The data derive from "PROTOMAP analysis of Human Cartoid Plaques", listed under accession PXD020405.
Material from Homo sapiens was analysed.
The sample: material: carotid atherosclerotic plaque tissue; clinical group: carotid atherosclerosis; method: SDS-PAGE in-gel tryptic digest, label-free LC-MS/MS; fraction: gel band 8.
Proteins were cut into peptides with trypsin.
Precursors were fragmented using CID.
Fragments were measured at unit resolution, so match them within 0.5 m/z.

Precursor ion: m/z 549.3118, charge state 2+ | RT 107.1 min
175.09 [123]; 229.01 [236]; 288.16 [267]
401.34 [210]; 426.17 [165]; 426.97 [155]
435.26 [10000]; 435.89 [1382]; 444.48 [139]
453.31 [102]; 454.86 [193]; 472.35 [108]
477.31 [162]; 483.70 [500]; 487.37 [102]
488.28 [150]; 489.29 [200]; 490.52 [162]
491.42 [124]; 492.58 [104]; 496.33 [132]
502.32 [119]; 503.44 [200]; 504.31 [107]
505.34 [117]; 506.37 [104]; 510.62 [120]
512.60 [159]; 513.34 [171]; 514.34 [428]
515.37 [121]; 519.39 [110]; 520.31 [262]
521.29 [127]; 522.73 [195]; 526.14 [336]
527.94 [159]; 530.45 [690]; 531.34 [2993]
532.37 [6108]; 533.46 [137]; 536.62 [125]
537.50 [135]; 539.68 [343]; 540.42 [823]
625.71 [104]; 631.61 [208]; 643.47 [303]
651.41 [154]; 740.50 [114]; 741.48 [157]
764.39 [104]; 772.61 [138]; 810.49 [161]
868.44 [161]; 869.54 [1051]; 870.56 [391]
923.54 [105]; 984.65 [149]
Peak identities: {"288.16": "y2+ +LR", "401.34": "y3+ +L", "514.34": "y4+ +L", "643.47": "y5+ +E", "869.54": "y7+ +PE", "435.26": "y7++", "229.01": "b2+ +LS[+27.9949]", "483.70": "y8-H2O++", "540.42": "precursor-H2O++", "515.37": "y4+ M+1", "870.56": "y7+ M+1"}
Best candidate: LS[+27.9949]PEELLLR
How sure: favoured, 75%
Competing matches: [+27.9949]-LSPEELLLR, outside chance, 15%
Neutral mass: 1096.609 Da